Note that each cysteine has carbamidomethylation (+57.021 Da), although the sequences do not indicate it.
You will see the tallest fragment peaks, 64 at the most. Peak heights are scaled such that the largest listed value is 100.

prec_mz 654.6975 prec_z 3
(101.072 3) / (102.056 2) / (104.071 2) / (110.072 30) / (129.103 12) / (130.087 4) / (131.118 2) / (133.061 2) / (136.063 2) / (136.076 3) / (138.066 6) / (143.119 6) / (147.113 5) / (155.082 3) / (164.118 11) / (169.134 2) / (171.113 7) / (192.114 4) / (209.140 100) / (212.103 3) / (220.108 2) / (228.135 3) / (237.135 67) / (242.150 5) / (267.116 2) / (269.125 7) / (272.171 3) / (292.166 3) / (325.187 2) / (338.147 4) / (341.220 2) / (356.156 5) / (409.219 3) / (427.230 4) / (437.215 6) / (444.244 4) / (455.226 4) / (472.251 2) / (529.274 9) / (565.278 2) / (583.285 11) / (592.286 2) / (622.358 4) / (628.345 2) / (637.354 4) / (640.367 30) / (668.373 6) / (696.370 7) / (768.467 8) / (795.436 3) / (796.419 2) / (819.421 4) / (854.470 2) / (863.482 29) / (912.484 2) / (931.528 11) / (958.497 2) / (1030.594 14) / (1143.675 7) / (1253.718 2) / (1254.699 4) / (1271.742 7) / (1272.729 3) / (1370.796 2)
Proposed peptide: HVPGGGSVQIVYKPVDLS[-18.0106]K
How sure: tentative
Alternative assignments: HVPGGGSVQIVYKPVD[-18.0106]LSK, tentative
From protein: Microtubule-associated protein tau (MAPT, P10636); Protein's organism: Homo sapiens; Neutral mass: 1961.071 Da
Peaks accounted for for the leading candidate: 101.072 [immonium Q], 110.072 [immonium H], 129.103 [y1-H2O], 130.087 [y1-NH3], 136.076 [immonium Y], 147.113 [y1], 155.082 [internal PG], 209.140 [a2], 212.103 [internal PGG], 228.135 [internal VQ], 237.135 [b2], 242.150 [internal QI], 269.125 [internal PGGG], 292.166 [internal YK], 341.220 [internal VQI], 356.156 [internal PGGGS], 444.244 [y4], 455.226 [internal PGGGSV], 592.286 [b7], 622.358 [y6-H2O], 640.367 [y6], 768.467 [y7], 819.421 [b9], 854.470 [y17-H2O 2+], 863.482 [y17 2+], 931.528 [y8], 1030.594 [y9], 1143.675 [y10], 1253.718 [y11-H2O], 1254.699 [y11-NH3], 1271.742 [y11], 1370.796 [y12]

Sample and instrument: The biological material was derived from Homo sapiens. Recorded for this sample: material: recombinant tau 0N4R protein; genotype: wild type tau; treatment: PKA then GSK-3beta phosphorylation. Digestion enzyme: trypsin. What were the spectra measured on? Q Exactive.